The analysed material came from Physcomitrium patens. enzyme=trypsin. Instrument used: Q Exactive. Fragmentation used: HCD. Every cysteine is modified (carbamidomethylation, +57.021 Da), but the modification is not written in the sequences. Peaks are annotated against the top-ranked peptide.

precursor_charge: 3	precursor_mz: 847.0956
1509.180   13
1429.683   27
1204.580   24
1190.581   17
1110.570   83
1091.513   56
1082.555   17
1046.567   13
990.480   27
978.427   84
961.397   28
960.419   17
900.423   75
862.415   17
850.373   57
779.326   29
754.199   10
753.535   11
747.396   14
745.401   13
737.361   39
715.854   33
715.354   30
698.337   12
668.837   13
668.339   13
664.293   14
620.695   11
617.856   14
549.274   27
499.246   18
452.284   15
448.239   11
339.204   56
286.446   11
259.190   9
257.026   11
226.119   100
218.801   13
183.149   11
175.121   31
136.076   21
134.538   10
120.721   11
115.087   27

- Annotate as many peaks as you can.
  {"y1 +R": 175.121, "y3 +SW": 448.239, "y4 +T": 549.274, "y5 +D": 664.293, "y6 +D": 779.326, "y7 +A": 850.373, "y8 +Q": 978.427, "y9 +L": 1091.513, "y10 +L": 1204.580, "y12 +PQ": 1429.683, "y12²⁺": 715.354, "b6": 737.361, "b7 +Y": 900.423, "b8²⁺ +P": 499.246, "b9 +L": 1110.570, "b11²⁺ +PQ": 668.339, "y8-H2O": 960.419, "y8-NH3": 961.397, "b9-CH4SO": 1046.567, "int PQ": 226.119, "int LPQ": 339.204, "int LPQL": 452.284, "imm Y": 136.076, "b11²⁺ isotope": 668.837, "y12²⁺ isotope": 715.854}

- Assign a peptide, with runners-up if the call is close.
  {"M[+15.9949]EHPLLYPLPQLLQADDTSWR": "high, 98%"}

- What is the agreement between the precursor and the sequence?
  The m/z calculates to 847.0932, so the error is +2.9 ppm.

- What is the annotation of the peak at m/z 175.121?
  The m/z 175.121 peak is y1, meaning the last residue (R), charge 1+.